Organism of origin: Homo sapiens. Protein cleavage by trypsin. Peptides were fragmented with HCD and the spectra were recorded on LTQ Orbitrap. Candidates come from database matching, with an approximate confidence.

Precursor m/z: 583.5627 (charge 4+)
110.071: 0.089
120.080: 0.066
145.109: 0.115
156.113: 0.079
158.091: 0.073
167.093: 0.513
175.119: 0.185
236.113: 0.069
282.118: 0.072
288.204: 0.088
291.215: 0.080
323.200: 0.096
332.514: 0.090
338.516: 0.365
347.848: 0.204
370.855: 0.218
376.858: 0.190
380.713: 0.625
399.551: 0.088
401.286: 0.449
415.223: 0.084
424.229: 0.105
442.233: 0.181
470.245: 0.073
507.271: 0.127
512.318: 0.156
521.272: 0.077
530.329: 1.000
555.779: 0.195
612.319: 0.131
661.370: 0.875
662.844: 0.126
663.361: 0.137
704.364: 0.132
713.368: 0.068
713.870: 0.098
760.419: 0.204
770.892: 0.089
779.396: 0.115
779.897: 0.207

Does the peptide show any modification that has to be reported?
Yes. Reportable: an iTRAQ 4-plex tag on the N-terminus, an iTRAQ 4-plex tag on K3 and carbamidomethylation on H6.

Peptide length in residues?
Its length is 17 residues.

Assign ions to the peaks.
110.071	imm. H
145.109	whole tag
158.091	y1-NH3+
175.119	y1+
282.118	internal SH[Carbamidomethyl]
288.204	y2+
323.200	b3++
347.848	b6+++
376.858	b7+++
380.713	b4++
401.286	y3+
415.223	b5-H2O++
424.229	b5++
512.318	y4-H2O+
521.272	b6++
530.329	y4+
555.779	b7-H2O++
612.319	b8-H2O++
661.370	y5+
662.844	b9-H2O++
713.368	b10-H2O++
713.870	b10-H2O++ isotope
760.419	b4+
779.396	b11++
779.897	b11++ isotope

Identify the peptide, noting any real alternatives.
[iTRAQ4plex]-NNK[iTRAQ4plex]DSH[Carbamidomethyl]SLTTNIMEILR
ID confidence: high, 85%